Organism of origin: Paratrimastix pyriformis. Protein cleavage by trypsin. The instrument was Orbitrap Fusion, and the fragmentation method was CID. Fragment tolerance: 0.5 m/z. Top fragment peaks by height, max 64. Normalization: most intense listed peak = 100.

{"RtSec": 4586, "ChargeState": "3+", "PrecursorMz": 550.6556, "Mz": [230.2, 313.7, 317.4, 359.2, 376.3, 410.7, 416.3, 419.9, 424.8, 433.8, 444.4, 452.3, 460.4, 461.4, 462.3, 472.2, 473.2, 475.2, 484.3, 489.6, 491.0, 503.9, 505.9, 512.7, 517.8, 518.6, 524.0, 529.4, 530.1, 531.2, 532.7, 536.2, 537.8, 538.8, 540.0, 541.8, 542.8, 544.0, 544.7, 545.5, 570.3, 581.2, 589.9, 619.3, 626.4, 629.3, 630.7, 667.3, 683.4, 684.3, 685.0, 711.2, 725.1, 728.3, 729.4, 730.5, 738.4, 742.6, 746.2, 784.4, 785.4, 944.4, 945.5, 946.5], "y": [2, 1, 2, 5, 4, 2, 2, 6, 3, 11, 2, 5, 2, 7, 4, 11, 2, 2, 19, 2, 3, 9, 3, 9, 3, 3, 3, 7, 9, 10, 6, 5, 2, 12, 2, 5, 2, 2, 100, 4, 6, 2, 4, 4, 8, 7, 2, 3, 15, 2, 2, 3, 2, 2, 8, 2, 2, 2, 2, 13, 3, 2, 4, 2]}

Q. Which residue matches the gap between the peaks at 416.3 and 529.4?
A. The observed gap, 113.1, agrees with the residue mass of leucine or isoleucine (L/I), 113.1.

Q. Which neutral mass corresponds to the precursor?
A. Multiplying (m/z − 1.00728) by 3 gives a neutral mass of 1648.945 Da.

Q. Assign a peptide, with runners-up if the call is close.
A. [+229.1629]-LEVGTHTGPLVAAR (confidence 0.99)

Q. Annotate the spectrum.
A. y4 416.3, b6(2+) 433.8, y9(2+) 461.4, b2 472.2, b2 13C 473.2, b7(2+) 484.3, b8-18(2+) 503.9, b8(2+) 512.7, y5 529.4, y11-18(2+) 531.2, prec-18(3+) 544.7, y12(2+) 589.9, y6 626.4, b11(2+) 667.3, y7 683.4, y7 13C 684.3, b5 729.4, b5 13C 730.5, b13(2+) 738.4, y8 784.4, y8 13C 785.4

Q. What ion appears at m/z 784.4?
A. m/z 784.4, ion y8, the last 8 residues (TGPLVAAR), charge 1+.

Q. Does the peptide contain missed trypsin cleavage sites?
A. Count: 0.